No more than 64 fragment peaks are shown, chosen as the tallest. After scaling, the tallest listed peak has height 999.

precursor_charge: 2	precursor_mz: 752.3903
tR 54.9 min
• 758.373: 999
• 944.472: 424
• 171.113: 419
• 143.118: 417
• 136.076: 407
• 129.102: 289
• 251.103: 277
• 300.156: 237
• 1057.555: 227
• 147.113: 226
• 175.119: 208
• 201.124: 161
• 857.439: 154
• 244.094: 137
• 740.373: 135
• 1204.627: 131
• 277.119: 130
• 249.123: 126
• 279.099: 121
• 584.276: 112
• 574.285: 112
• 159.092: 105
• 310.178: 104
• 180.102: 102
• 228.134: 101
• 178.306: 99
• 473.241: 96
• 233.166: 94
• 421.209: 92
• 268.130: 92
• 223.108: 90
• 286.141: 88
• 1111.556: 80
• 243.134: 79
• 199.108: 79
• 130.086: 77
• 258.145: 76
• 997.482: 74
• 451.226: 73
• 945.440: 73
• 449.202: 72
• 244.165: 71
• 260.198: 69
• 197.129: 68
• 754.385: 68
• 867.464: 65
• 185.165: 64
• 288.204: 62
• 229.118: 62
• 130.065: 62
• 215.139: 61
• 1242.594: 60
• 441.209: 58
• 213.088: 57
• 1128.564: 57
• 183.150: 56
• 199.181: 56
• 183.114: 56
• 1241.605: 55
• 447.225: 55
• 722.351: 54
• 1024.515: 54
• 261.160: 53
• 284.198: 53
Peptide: GLEFLSVPSTYYK (99%)
Modifications: none | Chemical formula: C72H106N14O21 | Monoisotopic mass: 1502.7657 Da | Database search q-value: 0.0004 | Order taken from the database: G1-L2, P8-S9
Ions assigned: 129.102: y1-H2O | 130.086: y1-NH3 | 136.076: Y immonium | 143.118: a2 | 147.113: y1 | 171.113: b2 | 183.114: internal LS-H2O | 197.129: internal VP | 201.124: internal LS | 215.139: internal LE-CO | 233.166: internal FL-CO | 243.134: internal LE | 249.123: internal EF-CO | 261.160: internal FL | 268.130: internal PST-H2O | 277.119: internal EF | 286.141: internal PST | 300.156: b3 | 310.178: y2 | 447.225: b4 | 449.202: internal PSTY | 473.241: y3 | 574.285: y4 | 758.373: y6 | 857.439: y7 | 944.472: y8 | 1057.555: y9 | 1204.627: y10

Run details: Experimental condition: organism: Pseudodiploria strigosa; material: coral nubbin (tissue with skeleton). The protease here was trypsin. Instrument for these spectra: Orbitrap Fusion Lumos.